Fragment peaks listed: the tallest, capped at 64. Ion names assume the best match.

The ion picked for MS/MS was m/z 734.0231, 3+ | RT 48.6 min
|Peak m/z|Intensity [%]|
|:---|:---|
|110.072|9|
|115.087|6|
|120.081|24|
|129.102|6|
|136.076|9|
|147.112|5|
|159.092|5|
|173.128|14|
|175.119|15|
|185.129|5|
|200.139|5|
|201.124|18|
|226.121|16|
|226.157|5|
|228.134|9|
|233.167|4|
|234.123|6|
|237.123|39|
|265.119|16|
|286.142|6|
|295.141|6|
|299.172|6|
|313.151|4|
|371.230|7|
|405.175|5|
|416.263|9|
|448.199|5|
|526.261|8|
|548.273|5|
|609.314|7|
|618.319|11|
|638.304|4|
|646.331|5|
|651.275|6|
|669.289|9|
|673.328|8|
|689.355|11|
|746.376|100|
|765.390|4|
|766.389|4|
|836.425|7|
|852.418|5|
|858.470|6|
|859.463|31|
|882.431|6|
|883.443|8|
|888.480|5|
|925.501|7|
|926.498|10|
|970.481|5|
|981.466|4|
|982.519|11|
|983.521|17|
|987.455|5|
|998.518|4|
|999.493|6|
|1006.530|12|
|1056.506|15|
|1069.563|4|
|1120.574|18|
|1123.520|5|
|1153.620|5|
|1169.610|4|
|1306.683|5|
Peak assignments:
m/z 175.119: y1
m/z 416.263: y3
m/z 618.319: y5
m/z 689.355: y6
m/z 746.376: y7
m/z 859.463: y8
m/z 1006.530: y9
m/z 1120.574: y10
m/z 1306.683: y12
m/z 766.389: y14 2+
m/z 265.119: b2
m/z 669.289: b6
m/z 651.275: b6-H2O
m/z 237.123: a2
m/z 226.121: PQ internal
m/z 295.141: PQS-H2O internal
m/z 313.151: PQS internal
m/z 405.175: FGAE internal
m/z 526.261: PQSVN internal
m/z 673.328: PQSVNF internal
m/z 120.081: F immonium
m/z 136.076: Y immonium
ID: TYFGAEPQSVNFIGASDQIR (very strong, 99%)
Elemental formula: C98H146N26O32
Monoisotopic mass: 2199.0596 Da
From protein: Serpin B10 (SERPINB10, A5PJK0)
Species: Bos taurus
Neutral mass: 2199.047 Da

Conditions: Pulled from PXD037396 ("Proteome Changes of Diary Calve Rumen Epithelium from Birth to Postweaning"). Taxonomy: Bos taurus. Experimental condition: strain: Holstein; material: rumen epithelium. Digestion protease: trypsin. Acquisition details: instrument Q Exactive HF, fragmentation HCD.